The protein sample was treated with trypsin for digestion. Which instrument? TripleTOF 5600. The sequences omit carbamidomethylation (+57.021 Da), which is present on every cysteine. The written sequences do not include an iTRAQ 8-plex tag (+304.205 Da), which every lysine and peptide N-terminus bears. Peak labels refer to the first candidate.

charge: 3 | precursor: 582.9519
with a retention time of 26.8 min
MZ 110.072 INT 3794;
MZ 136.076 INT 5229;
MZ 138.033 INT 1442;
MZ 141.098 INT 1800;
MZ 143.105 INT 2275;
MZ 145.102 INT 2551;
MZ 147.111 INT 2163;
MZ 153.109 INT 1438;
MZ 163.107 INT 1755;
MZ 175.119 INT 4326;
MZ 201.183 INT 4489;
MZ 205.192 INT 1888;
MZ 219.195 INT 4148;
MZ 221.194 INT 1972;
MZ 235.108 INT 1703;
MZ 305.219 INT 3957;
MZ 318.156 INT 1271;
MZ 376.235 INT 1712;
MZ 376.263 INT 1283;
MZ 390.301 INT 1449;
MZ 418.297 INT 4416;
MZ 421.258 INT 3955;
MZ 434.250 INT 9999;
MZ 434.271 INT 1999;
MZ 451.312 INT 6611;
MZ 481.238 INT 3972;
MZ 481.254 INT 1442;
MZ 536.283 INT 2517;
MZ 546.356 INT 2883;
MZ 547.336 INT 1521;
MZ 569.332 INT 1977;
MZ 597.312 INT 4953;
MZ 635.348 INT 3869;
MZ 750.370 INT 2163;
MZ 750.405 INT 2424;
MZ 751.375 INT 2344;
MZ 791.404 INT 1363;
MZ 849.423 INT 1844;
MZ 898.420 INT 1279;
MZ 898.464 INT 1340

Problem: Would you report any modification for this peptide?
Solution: No reportable modification.

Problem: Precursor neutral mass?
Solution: Neutral mass: 1745.834 Da; formula: (m/z − 1.00728) × 3.

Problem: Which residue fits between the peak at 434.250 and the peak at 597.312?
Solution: Taking the difference yields 163.062, in agreement with tyrosine (Y), residue mass 163.063.

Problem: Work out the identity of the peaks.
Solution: b1 (434.250) | immonium Y (136.076) | b2 (597.312) | y1 (175.119) | y8-NH3++ (481.238) | y3 (421.258) | y5 (635.348) | y4 (536.283) | y6 (750.370) | a2 (569.332) | b5 (898.464)

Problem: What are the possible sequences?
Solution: EYATEVDVDFVR
Certainty: 0.99

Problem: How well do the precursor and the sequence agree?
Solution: m/z calculated: 582.9666. Resulting error: -25.2 ppm.

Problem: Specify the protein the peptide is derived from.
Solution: Beta-adaptin-like protein (Ahy_A03g016193, A0A445E2J5), residues 361 to 372; the same sequence is also encoded elsewhere (other genes: 1).

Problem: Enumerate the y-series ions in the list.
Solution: y1, y3, y4, y5 and y6.

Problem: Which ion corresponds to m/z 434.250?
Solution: m/z 434.250 is b1: the first residue (E), charge 1+.